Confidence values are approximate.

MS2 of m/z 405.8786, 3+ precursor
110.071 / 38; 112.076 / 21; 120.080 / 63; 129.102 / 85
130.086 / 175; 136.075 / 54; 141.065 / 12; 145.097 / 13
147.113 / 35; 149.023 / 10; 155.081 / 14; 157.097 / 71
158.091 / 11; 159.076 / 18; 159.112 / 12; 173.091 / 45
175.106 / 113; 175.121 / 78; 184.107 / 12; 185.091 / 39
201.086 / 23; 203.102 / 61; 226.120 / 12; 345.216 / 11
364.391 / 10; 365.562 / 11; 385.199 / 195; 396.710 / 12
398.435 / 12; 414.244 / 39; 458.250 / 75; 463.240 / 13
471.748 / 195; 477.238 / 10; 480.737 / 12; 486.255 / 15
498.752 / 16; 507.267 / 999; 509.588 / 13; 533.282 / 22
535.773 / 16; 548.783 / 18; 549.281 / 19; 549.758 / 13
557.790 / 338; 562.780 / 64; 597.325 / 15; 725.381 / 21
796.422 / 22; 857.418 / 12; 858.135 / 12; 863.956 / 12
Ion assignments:
- 175.121: y1
- 458.250: y3
- 471.748: y7++
- 507.267: y8++
- 557.790: y9++
- 203.102: b2
- 158.091: y1-NH3
- 597.325: y4-NH3
- 725.381: y5-NH3
- 796.422: y6-NH3
- 463.240: y7-NH3++
- 498.752: y8-NH3++
- 548.783: y9-H2O++
- 549.281: y9-NH3++
- 185.091: b2-H2O
- 175.106: a2
- 145.097: internal-TA-CO
- 155.081: internal-TA-H2O
- 173.091: internal-TA
- 201.086: internal-AE
Sequence: TTAEAQRPWR (confidence 0.99)
Mods: none
Formula: C52H82N18O16
Monoisotopic mass: 1214.6156 Da
Precursor error: -1.4 ppm
Bond coverage: 5 of 9
Measured neutral mass: 1214.614 Da
Stretches of unproven order: E4-R7, P8-W9

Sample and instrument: The sample derives from Homo sapiens. Proteins were cut into peptides with trypsin. Acquired with HCD fragmentation.